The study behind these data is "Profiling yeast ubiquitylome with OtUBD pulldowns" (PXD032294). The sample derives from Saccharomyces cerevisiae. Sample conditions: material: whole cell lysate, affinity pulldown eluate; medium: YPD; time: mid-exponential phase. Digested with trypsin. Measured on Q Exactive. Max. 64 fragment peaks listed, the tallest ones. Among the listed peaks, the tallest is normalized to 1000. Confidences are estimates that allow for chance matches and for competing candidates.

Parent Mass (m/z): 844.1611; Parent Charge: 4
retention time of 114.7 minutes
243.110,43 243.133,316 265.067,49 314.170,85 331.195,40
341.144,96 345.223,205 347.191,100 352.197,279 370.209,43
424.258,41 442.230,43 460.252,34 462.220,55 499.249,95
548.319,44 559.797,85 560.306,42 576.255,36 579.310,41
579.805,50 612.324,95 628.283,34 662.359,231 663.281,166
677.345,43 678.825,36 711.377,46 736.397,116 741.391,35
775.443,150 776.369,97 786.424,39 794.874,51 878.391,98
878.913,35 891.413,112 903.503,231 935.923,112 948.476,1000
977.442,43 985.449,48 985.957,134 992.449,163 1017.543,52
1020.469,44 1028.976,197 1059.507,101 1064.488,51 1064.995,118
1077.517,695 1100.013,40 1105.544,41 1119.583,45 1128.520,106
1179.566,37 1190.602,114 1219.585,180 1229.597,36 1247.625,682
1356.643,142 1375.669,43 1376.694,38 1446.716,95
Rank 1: TLHPVNLQNTGAASVDNDGLHNLTDISNDAEK
ID confidence: firm, 99%
Could also be: none
Elemental formula: C140H225N43O54; Theoretical neutral mass: 3372.6182 Da; Intensity explained: 39%; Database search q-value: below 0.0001; Source protein: Cell division control protein 4 (CDC4, P07834); Protein positions: 91-122; Organism: Saccharomyces cerevisiae
Ion assignments:
* 347.191 = y(3)
* 352.197 = b(3)
* 462.220 = y(4)
* 548.319 = b(5)
* 559.797 = b(10)++
* 576.255 = y(5)
* 579.310 = b(11)-H2O++
* 579.805 = b(11)-NH3++
* 662.359 = b(6)
* 663.281 = y(6)
* 678.825 = y(12)++
* 775.443 = b(7)
* 776.369 = y(7)
* 891.413 = y(8)
* 903.503 = b(8)
* 935.923 = y(17)++
* 985.449 = y(18)++
* 992.449 = y(9)
* 1017.543 = b(9)
* 1020.469 = y(19)-NH3++
* 1028.976 = y(19)++
* 1064.488 = y(20)++
* 1064.995 = y(20)++ M+1
* 1100.013 = y(21)++
* 1105.544 = y(10)
* 1128.520 = y(22)++
* 1219.585 = y(11)
* 1356.643 = y(12)